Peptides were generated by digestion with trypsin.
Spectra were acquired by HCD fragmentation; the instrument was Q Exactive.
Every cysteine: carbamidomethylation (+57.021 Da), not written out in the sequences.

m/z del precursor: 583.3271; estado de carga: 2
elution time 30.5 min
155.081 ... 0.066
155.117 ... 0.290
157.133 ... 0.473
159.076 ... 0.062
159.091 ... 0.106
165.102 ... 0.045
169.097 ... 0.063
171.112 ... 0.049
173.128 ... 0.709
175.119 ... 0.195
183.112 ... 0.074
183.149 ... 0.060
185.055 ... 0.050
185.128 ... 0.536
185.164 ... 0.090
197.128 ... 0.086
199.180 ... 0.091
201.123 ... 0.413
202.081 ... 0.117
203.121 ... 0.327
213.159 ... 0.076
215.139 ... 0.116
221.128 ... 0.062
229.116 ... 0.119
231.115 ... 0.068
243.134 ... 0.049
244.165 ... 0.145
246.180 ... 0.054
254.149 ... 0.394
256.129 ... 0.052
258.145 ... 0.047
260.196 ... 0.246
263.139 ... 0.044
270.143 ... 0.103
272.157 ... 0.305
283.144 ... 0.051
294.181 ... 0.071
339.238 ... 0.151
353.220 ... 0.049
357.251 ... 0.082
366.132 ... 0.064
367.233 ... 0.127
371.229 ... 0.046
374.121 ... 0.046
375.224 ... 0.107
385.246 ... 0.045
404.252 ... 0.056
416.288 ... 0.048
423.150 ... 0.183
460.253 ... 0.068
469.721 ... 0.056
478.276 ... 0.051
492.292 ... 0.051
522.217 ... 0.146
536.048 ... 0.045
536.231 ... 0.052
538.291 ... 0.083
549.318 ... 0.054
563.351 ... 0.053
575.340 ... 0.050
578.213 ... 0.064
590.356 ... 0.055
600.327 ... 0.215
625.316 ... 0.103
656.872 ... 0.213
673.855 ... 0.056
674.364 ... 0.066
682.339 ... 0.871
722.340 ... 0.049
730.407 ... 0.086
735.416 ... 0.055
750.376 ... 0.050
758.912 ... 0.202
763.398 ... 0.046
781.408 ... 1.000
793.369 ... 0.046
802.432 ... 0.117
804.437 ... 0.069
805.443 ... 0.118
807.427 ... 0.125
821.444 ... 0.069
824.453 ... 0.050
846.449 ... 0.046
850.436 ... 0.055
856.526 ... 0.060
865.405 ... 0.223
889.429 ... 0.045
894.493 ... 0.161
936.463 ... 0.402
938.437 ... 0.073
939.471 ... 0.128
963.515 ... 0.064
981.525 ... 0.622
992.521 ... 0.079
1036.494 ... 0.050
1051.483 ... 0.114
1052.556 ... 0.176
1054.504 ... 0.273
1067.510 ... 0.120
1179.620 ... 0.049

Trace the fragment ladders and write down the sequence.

The precursor's neutral mass is 1164.640 Da, given m/z 583.3271 and charge 2+.

The y series goes from the C-terminus, and its starting value is water plus a proton (19.018):
y2 260.196: +241.178 = a gap consistent with K + L/I
y3 375.224: +115.028 = D
y4 538.291: +163.067 = Y
y5 625.316: +87.025 = S
y6 682.339: +57.023 = G
y7 781.408: +99.069 = V
y8 894.493: +113.085 = L/I
y9 981.525: +87.032 = S
y10 1052.556: +71.031 = A
Spacing between the final y ion and MH+: 113.09 = L/I

b ions read from the N-terminal end; the starting point is a proton (1.007):
b2 185.128: +184.121 = a gap consistent with A + L/I
b3 272.157: +87.029 = S
b4 385.246: +113.089 = L/I

So far the sequence reads LASLVGSYD[241.178], with masses in place of the unread parts. L is written for L/I.

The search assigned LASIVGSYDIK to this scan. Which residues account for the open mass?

The gap of 241.178 is IK, calculated 241.179.
The whole peptide comes to 1164.639 Da, against 1164.640 measured.

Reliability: 99%
Ion assignments: 157.13 (a2) | 185.13 (b2) | 244.17 (a3) | 254.15 (b3-H2O) | 260.20 (y2) | 272.16 (b3) | 357.25 (a4) | 367.23 (b4-H2O) | 371.23 (internal-ASIV) | 375.22 (y3) | 385.25 (b4) | 423.15 (internal-GSYD) | 538.29 (y4) | 625.32 (y5) | 682.34 (y6) | 763.40 (y7-H2O) | 781.41 (y7) | 894.49 (y8) | 963.52 (y9-H2O) | 981.53 (y9) | 1052.56 (y10)
Probable second peptide in the scan: IDDSFSVGSLK [z=2] - 229.12 (b2) | 404.25 (y4) | 824.45 (y8) | 939.47 (y9) | 1054.50 (y10)